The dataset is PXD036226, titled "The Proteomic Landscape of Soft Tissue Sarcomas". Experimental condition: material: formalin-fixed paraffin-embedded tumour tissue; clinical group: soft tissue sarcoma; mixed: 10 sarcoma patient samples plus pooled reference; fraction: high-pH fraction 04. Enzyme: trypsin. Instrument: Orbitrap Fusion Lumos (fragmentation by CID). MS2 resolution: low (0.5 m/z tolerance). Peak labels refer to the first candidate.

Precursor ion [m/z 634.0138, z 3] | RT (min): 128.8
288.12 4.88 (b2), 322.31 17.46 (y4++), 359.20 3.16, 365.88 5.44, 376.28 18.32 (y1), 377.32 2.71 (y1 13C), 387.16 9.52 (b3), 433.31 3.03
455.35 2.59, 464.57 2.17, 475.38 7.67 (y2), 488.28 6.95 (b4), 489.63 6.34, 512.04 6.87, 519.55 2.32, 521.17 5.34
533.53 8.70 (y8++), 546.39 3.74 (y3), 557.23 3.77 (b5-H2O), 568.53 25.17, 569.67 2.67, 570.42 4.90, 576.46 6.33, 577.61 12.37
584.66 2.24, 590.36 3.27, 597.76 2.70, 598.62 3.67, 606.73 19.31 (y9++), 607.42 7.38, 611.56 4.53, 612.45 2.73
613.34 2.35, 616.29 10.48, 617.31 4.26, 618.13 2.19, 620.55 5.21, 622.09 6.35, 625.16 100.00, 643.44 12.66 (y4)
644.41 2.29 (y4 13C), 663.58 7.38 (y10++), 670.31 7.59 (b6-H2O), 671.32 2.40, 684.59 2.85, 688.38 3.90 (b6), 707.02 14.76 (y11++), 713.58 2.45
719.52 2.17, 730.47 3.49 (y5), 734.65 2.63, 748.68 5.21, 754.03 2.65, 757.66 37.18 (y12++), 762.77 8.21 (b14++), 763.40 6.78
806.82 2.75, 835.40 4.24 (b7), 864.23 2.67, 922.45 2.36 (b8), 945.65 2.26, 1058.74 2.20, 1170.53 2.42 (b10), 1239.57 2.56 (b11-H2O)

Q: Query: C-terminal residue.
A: Lysine, i.e. K.

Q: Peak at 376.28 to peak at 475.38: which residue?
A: Observed 99.10, residue mass 99.07, matched to valine (V).

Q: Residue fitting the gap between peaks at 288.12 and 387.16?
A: The two peaks differ by 99.04; this matches valine (V), residue mass 99.07.

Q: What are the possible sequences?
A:
  (+42.01)-MNVTSLFSFTSPAVK(+229.16) | 0.99